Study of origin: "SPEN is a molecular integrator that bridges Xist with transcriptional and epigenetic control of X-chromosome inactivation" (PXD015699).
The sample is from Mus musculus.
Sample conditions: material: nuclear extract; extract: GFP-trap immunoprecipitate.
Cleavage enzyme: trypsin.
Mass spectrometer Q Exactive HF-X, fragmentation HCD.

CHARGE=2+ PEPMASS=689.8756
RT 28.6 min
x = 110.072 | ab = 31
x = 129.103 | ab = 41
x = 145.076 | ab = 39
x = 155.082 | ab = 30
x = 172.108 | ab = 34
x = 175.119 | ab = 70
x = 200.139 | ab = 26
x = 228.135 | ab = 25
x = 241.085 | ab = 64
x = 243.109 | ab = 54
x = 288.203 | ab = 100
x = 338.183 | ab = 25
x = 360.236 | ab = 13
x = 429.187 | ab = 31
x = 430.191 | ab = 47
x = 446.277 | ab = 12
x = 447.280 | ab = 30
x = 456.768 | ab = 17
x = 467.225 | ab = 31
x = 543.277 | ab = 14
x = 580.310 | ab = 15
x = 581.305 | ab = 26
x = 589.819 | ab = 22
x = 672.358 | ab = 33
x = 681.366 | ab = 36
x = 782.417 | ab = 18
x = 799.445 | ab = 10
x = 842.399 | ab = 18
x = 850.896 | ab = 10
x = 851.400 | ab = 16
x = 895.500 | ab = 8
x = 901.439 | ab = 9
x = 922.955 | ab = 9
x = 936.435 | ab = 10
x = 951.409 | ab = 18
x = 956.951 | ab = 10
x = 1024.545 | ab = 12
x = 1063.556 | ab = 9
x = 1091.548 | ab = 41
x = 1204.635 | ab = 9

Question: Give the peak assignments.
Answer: y1 = 175.12 | y2 = 288.20 | y6 = 799.45 | y7++ = 456.77 | y9++ = 589.82 | b3 = 338.18 | b4 = 467.23 | b5 = 580.31 | b9 = 1091.55 | b10 = 1204.64 | y6-NH3 = 782.42 | y7-NH3 = 895.50 | y8-NH3 = 1024.55 | y9-NH3++ = 581.31 | a9 = 1063.56 | parent-NH3++ = 681.37 | Imm-H = 110.07

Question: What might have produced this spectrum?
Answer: SIHEIPREELR
Estimated confidence: confident

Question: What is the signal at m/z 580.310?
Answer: It is b5 at m/z 580.310: the first 5 residues (SIHEI), charge 1+.

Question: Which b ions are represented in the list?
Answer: b3, b4, b5, b9 and b10.